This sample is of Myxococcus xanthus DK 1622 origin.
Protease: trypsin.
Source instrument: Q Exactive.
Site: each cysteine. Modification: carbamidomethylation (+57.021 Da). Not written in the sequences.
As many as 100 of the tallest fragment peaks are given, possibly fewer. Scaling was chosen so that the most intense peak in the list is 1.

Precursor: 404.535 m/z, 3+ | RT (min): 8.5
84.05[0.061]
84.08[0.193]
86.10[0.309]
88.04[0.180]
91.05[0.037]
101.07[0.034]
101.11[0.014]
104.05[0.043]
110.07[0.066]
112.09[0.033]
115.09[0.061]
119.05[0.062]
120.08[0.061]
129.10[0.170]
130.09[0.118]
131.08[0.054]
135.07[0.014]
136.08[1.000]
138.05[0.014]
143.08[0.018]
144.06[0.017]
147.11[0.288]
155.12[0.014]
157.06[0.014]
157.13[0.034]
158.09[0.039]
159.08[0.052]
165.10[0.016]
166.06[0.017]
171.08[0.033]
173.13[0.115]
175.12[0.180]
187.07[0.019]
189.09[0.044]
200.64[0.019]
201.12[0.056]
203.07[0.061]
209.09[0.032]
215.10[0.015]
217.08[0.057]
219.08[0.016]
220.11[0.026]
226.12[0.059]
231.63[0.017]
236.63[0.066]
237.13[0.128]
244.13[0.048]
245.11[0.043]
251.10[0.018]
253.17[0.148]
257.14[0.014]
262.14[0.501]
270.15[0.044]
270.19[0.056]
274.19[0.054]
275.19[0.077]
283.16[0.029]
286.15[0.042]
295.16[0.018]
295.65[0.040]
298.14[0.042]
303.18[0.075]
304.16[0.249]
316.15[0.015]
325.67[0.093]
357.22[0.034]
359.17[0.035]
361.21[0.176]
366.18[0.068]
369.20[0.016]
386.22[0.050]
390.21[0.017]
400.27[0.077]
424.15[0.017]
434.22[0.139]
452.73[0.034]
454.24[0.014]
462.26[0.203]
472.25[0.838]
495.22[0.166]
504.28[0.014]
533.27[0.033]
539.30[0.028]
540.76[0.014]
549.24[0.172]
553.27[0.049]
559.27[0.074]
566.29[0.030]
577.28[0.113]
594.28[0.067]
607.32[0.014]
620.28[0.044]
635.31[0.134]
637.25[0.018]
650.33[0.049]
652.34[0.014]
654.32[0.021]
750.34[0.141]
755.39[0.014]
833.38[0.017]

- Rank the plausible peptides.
  LRSDYDTVDK
Reliability: very high

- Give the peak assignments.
  m/z 84.08: imm(K-NH3)
m/z 86.10: imm(L/I)
m/z 88.04: imm(D)
m/z 101.11: imm(K)
m/z 112.09: imm(R-NH3)
m/z 129.10: y1-H2O
m/z 130.09: y1-NH3
m/z 136.08: imm(Y)
m/z 147.11: y1
m/z 173.13: internal-TV-CO
m/z 189.09: internal-DT-CO
m/z 201.12: internal-TV
m/z 203.07: internal-SD
m/z 215.10: internal-VD
m/z 217.08: internal-DT
m/z 231.63: y4 2+
m/z 236.63: b4 2+
m/z 244.13: y2-H2O
m/z 245.11: y2-NH3
m/z 253.17: b2-NH3
m/z 262.14: y2
m/z 270.19: b2
m/z 298.14: internal-DTV-H2O
m/z 316.15: internal-DTV
m/z 357.22: b3
m/z 359.17: internal-RSD
m/z 361.21: y3
m/z 454.24: b4-H2O
m/z 462.26: y4
m/z 472.25: b4
m/z 559.27: y5-H2O
m/z 577.28: y5
m/z 607.32: a5
m/z 635.31: b5
m/z 750.34: b6
m/z 833.38: b7-H2O

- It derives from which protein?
  Lipoprotein (MXAN_6521, Q1CY79), residues 25 to 34.

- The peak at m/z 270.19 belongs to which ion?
  The ion observed at m/z 270.19 is b2. It represents the first 2 residues (LR), charge 1+.